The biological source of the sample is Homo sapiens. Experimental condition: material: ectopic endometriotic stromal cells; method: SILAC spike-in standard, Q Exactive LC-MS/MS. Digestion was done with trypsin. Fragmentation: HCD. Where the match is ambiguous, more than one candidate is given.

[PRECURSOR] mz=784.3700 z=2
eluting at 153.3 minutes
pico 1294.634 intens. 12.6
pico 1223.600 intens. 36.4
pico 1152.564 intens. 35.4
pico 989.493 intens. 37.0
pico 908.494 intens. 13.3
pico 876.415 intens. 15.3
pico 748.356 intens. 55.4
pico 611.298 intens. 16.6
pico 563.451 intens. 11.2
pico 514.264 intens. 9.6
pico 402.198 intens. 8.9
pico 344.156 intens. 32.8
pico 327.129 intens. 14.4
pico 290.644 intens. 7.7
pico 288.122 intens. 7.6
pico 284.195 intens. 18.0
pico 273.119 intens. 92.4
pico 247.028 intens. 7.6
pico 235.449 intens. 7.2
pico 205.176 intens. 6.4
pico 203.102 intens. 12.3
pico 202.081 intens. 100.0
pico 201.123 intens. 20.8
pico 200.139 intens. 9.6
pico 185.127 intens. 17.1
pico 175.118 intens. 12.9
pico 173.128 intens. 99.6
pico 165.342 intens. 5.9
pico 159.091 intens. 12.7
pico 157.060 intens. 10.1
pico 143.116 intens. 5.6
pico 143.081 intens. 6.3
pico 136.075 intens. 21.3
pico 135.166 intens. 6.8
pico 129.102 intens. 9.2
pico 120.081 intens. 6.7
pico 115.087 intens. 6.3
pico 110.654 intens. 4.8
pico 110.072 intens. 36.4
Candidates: {"SNAAAYLQHLC[Carbamidomethyl]YR as its M+1 isotope": 0.90}
Elemental formula: C68H103N21O20S | Intensity explained: 63% | Bond coverage: 9 of 12
Fragment ions: imm(H) at 110.07, internal-AA-CO at 115.09, imm(Y) at 136.08, internal-AA at 143.08, y1 at 175.12, b2 at 202.08, b3 at 273.12, b4-NH3 at 327.13, b4 at 344.16, y4 at 611.30, y5 at 748.36, y6 at 876.42, y7 at 989.49, y8 at 1152.56, y9 at 1223.60, y10 at 1294.63